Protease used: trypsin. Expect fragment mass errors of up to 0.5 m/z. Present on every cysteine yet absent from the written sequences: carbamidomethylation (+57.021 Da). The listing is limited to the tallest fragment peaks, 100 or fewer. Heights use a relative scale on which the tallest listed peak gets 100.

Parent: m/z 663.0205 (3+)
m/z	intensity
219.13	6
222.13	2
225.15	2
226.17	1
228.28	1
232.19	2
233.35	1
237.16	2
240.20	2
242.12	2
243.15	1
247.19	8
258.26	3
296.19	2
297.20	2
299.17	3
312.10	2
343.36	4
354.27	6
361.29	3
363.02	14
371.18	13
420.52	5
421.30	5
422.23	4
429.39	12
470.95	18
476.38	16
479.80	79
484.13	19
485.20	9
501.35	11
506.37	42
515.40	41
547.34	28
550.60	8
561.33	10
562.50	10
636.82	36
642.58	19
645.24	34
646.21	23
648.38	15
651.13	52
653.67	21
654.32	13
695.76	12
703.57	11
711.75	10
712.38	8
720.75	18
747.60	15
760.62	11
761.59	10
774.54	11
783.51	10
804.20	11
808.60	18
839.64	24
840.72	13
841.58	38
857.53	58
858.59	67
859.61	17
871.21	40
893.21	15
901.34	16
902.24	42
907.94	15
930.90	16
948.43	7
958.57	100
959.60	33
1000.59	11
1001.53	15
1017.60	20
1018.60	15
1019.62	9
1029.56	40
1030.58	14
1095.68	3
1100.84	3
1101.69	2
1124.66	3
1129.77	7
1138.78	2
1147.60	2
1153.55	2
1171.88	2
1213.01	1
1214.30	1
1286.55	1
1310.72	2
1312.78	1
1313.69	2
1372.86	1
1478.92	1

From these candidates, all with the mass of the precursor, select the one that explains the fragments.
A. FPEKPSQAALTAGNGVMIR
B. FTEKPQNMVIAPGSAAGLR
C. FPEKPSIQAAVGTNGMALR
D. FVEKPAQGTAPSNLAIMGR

(D)

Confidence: high
Labelled peaks:
219.13  a_2
232.19  y_2
247.19  b_2
429.39  b_8++
470.95  b_9-H2O++ or y_9-H2O++
476.38  y_4
479.80  y_9++ or b_9++
506.37  b_10-H2O++ or y_10-H2O++
515.40  y_10++ or b_10++
547.34  y_5
654.32  b_6-H2O
720.75  b_14++
747.60  b_15-H2O++
774.54  y_7
783.51  b_7-NH3
804.20  b_16-H2O++
857.53  b_8
871.21  y_17++
958.57  y_9 or b_9
1029.56  y_10 or b_10